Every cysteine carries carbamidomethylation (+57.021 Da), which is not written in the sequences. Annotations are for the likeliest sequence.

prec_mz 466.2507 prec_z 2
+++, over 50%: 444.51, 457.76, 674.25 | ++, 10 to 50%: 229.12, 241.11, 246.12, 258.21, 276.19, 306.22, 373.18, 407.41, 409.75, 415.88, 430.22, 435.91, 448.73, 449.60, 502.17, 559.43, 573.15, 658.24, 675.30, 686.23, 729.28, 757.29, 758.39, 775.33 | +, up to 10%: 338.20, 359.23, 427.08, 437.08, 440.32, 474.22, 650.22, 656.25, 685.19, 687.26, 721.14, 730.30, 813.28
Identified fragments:
674.25 y6
686.23 b6
559.43 y5
757.29 b7
430.22 y4
573.15 b5
241.11 b2-NH3
229.12 y2-NH3
502.17 b4
373.18 b3
415.88 y7++
675.30 y6 isotope
246.12 y2
258.21 b2
758.39 b7 isotope
687.26 b6 isotope
813.28 y7-NH3
656.25 y6-H2O
359.23 y3
474.22 a4
Plausible peptides:
1. TRDEAIAR, probability 99%
Formula: C37H66N14O14 | Bond coverage: 7 of 7 | Protein match: Biotin carboxylase 1 (accC1, P49787) | Neutral mass: 930.487 Da

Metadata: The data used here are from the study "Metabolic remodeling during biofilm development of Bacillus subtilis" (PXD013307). The sample was prepared from Bacillus subtilis subsp. subtilis NCIB 3610 = ATCC 6051 = DSM 10. Sample conditions: strain: NCIB 3610; material: pellicle biofilm cells; time: 28 h. Peptides were produced with trypsin as the protease. Acquired with HCD fragmentation. Expect fragment mass errors of up to 0.5 m/z.